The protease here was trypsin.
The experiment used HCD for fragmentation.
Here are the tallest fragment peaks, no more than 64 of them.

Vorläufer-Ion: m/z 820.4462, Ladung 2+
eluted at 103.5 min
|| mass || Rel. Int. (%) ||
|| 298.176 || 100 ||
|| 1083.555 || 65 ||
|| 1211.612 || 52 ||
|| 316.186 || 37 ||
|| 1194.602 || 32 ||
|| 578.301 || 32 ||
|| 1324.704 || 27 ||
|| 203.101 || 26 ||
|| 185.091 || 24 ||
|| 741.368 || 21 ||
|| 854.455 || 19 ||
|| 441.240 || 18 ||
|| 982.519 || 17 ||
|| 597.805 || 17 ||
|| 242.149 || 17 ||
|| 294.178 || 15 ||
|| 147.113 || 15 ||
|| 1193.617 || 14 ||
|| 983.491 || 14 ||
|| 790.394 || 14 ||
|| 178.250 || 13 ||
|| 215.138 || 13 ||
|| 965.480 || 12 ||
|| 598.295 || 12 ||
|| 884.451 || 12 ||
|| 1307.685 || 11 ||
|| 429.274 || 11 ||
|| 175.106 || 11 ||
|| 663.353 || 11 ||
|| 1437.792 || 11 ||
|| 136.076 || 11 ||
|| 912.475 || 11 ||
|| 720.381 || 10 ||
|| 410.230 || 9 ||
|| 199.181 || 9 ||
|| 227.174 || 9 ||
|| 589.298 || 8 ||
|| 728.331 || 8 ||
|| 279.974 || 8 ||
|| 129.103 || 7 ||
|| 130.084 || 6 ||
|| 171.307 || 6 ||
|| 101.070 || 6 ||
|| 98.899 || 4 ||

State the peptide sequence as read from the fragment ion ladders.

The precursor at m/z 820.4462, charge 2+, has a neutral mass of 1638.878 Da.

y series, C-terminal end first, starting from the mass of water plus a proton (19.018):
y1 147.113: +128.095 = K
y2 294.178: +147.065 = F
y4 578.301: +284.123 = possibly F + H (order not shown)
y5 741.368: +163.067 = Y
y6 854.455: +113.087 = L/I
y7 982.519: +128.064 = Q
y8 1083.555: +101.036 = T
y9 1211.612: +128.057 = Q
y10 1324.704: +113.092 = L/I
y11 1437.792: +113.088 = L/I
From the end of the y ladder to the whole peptide (MH+): 202.09 = possibly A + M, or C + V, or T + T (order not shown)

Take a proton (1.007) as the start and read the b series from the N-terminus:
b2 203.101: +202.094 = possibly A + M, or C + V, or T + T (order not shown)
b3 316.186: +113.085 = L/I
b4 429.274: +113.088 = L/I

The steps fix [202.094]LLQTQLY[284.123]FK, where a mass stands for residues that they leave open. I and L are not distinguished.

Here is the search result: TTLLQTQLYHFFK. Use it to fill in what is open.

202.094 Da is TT, whose residues add up to 202.095.
284.123 Da is HF, whose residues add up to 284.127.
Whole peptide: calculated 1638.877 Da, measured 1638.878.

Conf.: very high, 99%
Explained peaks: {"imm Q": 101.070, "y1-H2O": 129.103, "y1-NH3": 130.084, "imm Y": 136.076, "y1": 147.113, "a2": 175.106, "b2-H2O": 185.091, "internal LL-CO": 199.181, "b2": 203.101, "internal TL": 215.138, "internal LL": 227.174, "internal LQ": 242.149, "y2": 294.178, "b3-H2O": 298.176, "b3": 316.186, "b4": 429.274, "y4": 578.301, "y9-NH3(2+)": 597.805, "y5": 741.368, "y6": 854.455, "y7-NH3": 965.480, "y7": 982.519, "y8": 1083.555, "y9-H2O": 1193.617, "y9-NH3": 1194.602, "y9": 1211.612, "y10-NH3": 1307.685, "y10": 1324.704, "y11": 1437.792}